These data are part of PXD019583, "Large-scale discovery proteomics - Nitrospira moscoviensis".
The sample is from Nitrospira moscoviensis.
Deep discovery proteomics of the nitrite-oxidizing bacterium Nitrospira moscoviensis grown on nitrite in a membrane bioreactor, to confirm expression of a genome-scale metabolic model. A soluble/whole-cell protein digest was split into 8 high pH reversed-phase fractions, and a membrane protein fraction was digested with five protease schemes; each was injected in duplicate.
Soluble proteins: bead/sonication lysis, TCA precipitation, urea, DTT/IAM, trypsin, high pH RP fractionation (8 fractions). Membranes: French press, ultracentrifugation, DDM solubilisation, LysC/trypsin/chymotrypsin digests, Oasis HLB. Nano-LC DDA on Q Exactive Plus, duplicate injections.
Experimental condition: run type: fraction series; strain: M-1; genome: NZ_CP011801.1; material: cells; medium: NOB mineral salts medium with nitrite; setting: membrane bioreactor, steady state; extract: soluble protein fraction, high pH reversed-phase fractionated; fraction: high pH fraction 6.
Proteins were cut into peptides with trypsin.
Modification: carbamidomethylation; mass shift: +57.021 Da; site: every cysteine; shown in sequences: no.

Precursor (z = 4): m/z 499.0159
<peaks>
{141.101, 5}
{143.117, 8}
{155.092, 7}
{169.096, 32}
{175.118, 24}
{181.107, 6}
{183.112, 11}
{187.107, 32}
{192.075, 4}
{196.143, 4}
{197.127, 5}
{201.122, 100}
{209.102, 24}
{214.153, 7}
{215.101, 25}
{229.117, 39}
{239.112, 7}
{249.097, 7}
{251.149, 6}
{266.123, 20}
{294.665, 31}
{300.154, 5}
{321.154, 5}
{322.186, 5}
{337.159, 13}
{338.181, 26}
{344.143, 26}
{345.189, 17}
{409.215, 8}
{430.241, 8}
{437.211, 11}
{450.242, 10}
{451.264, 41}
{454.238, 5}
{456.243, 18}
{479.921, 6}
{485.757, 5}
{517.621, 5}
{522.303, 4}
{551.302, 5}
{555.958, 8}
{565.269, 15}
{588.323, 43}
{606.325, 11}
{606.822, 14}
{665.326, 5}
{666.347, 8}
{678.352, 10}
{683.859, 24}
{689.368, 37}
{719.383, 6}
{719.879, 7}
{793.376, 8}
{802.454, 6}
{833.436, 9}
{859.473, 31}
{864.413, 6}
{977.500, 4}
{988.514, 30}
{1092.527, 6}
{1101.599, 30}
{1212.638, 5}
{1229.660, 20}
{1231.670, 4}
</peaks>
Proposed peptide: VDLDLAHQIEGLTHLYR (high)
Mass error: -4.2 ppm
Backbone bonds with an ion: 15 of 16
From protein: DUF3209 domain-containing protein (NITMOv2_1591, A0A0K2GAP3)
Position in protein: 92-108
Organism: Nitrospira moscoviensis
Precursor neutral mass: 1992.034 Da
Peak annotations:
- 175.118: y1+
- 338.181: y2+
- 451.264: y3+
- 588.323: y4+
- 294.665: y4++
- 689.368: y5+
- 345.189: y5++
- 802.454: y6+
- 859.473: y7+
- 430.241: y7++
- 988.514: y8+
- 1101.599: y9+
- 551.302: y9++
- 1229.660: y10+
- 683.859: y11++
- 456.243: y11+++
- 719.383: y12++
- 479.921: y12+++
- 517.621: y13+++
- 833.436: y14++
- 555.958: y14+++
- 215.101: b2+
- 321.154: y2-NH3+
- 485.757: y8-H2O++
- 1212.638: y10-NH3+
- 606.325: y10-H2O++
- 606.822: y10-NH3++
- 187.107: a2+
- 181.107: internal AH-CO
- 201.122: internal DL-CO
- 209.102: internal AH
- 229.117: internal DL
- 239.112: internal TH
- 251.149: internal HL
- 266.123: internal HQ
- 300.154: internal DLA
- 322.186: internal LAH
- 337.159: internal AHQ
- 344.143: internal DLD
- 409.215: internal GLTH
- 437.211: internal DLAH
- 450.242: internal LAHQ
- 719.879: y12++ isotope